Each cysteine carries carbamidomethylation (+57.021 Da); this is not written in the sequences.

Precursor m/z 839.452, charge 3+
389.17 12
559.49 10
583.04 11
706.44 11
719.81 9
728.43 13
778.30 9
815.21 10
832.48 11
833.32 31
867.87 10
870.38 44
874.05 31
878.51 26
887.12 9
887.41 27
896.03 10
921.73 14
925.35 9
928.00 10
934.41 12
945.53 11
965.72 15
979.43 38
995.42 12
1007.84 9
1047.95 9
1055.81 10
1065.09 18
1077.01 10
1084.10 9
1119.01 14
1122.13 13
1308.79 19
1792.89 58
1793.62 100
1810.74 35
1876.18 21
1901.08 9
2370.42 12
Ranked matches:
1. GAADVIAQVQNLEEAETAFGILEK 90%
Mods: none
Chemical formula: C110H178N28O39
Theoretical neutral mass: 2515.2806 Da
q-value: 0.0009
From protein: 3-dehydroquinate synthase (aroB1, A0A975BLL5)
Location: 100-123
Neutral mass: 2515.334 Da
Residues whose order the peaks leave open: G1-I6, A7-Q8, V9-E14, A15-E16, G20-I21, L22-E23
Annotated peaks: 389.17 y3+, 559.49 y5+, 706.44 y6+, 878.51 y8+, 896.03 y16++, 995.42 y18++, 719.81 b14++, 870.38 b17++, 1810.74 b18+, 979.43 b19++, 2370.42 b23+, 887.12 y16-H2O++, 1792.89 b18-H2O+, 1055.81 b21-H2O++, 1007.84 b20++ or y9+, 833.32 prec-H2O+++

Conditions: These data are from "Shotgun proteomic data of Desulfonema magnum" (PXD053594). Sample from Desulfonema magnum str. Montpellier. Recorded for this sample: material: cells; medium: 4-hydroxybenzoate; extract: whole-cell lysate, in-solution tryptic digest (shotgun). The proteins were cleaved with trypsin. Instrument used: Bruker Daltonics amaZon series. Low-resolution MS/MS; allow 0.5 m/z on fragment masses.